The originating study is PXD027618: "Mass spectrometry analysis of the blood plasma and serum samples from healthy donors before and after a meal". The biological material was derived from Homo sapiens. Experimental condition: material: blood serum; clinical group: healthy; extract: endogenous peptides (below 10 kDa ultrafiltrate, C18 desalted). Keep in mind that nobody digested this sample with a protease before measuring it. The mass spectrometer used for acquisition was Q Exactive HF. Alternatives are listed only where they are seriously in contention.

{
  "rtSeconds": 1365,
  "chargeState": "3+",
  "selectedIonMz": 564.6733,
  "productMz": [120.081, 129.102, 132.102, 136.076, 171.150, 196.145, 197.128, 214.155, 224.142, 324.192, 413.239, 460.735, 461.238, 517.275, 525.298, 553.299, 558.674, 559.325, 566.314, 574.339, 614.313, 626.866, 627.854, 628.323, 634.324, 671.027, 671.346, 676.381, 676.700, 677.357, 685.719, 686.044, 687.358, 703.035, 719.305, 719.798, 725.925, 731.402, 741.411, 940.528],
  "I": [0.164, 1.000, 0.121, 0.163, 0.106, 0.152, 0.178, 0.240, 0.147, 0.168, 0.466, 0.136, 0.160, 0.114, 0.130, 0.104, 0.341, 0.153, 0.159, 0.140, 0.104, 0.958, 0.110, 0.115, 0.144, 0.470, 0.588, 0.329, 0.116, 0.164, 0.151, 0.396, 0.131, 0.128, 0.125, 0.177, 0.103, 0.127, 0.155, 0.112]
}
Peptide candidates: {"QLVVPSKAKAEKPPLS": 0.90}
Modifications: none
Monoisotopic mass: 1690.9982 Da
Precursor error: -0.1 ppm
Cleavages seen: 5 of 15
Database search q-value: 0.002
From protein: TSC22 domain family protein 4 (TSC22D4, Q9Y3Q8)
Location: 172-187
Peak labels: 413.239 -> y4; 741.411 -> y7; 940.528 -> y9; 626.866 -> y12^2+; 725.925 -> y14^2+; 224.142 -> b2-H2O; 324.192 -> b3-NH3; 214.155 -> a2; 558.674 -> p-H2O^3+